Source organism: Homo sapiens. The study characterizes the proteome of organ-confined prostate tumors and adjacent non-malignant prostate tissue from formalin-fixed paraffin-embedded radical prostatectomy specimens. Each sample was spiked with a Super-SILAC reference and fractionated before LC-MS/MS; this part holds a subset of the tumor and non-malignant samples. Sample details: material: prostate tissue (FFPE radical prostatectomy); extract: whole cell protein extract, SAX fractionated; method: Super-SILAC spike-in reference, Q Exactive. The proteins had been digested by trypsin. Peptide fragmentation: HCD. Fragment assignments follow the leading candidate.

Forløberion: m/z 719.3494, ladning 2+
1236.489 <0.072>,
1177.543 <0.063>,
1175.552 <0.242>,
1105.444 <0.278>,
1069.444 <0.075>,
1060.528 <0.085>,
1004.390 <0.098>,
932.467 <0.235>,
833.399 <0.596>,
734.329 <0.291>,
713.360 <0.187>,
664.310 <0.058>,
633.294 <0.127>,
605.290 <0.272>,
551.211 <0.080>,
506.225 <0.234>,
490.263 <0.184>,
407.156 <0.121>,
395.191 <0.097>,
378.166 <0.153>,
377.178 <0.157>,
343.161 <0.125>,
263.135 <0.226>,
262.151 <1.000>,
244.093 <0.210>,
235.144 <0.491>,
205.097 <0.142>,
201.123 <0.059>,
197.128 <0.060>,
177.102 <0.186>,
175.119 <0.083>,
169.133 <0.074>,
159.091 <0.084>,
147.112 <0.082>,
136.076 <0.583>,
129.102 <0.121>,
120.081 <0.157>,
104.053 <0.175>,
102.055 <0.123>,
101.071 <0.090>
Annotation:
mz,ion
101.071,Imm-Q
102.055,Imm-E
136.076,Imm-Y
175.119,y1
235.144,a2
244.093,int(DQ)
262.151,y2
263.135,b2
343.161,int(DQV)
377.178,y3
378.166,b3
407.156,int(YDQ)
490.263,y4
506.225,b4
605.290,b5
734.329,y6
833.399,b7
932.467,y8
1060.528,y9
1175.552,y10
Top hit: VYDQVVEDLN[Deamidated]SR
ID confidence: 99%
Modified residues: deamidation on N10 | Observed mass: 1436.684 Da